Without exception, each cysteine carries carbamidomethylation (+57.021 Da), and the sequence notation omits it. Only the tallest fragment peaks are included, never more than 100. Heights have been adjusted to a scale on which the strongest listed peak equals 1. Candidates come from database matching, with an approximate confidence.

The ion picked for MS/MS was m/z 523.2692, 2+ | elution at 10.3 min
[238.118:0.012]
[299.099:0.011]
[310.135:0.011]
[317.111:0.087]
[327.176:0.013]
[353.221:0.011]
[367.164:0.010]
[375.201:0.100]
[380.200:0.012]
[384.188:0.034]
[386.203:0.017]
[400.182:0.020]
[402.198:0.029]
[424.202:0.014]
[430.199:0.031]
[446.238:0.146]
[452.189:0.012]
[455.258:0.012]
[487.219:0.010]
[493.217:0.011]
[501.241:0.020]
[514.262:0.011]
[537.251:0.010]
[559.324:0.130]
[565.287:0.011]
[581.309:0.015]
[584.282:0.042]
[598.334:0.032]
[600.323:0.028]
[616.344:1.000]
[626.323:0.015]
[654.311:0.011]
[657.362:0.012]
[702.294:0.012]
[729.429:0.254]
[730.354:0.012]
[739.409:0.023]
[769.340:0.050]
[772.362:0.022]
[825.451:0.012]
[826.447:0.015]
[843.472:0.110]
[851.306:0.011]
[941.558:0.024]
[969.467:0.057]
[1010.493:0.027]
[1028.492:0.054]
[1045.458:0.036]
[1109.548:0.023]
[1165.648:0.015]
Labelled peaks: 375.201 y5, 446.238 y6 +A, 559.324 y7 +L, 616.344 y8 +G, 729.429 y9 +I, 843.472 y10 +N, 317.111 b3 +SDN, 430.199 b4 +I, 487.219 b5 +G, 826.447 y10-NH3, 299.099 b3-H2O, 654.311 b7-NH3, 402.198 a4, 514.262 parent-H2O++, 400.182 internal DNIG
Possible sequences:
1. SDNIGLAGGGGK, 99%
Modifications: none
Error: +3.7 ppm
Intensity explained: 73%
Cleavages seen: 6 of 11
Neutral mass: 1044.524 Da
Stretches of unproven order: S1-D2, G8-K12

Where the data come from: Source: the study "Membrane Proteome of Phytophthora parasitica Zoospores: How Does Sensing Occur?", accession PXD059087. Material from Phytophthora nicotianae was analysed. Conditions of this sample: material: zoospore flagella membrane fraction; time: zoospore stage; medium: V8 liquid medium, then 2% water agar for 7 days, zoospores released in water; extract: membrane-enriched (Mem-PER), SDS-PAGE gel band in-gel tryptic digest. enzyme=trypsin. The mass spectrometer was timsTOF Pro.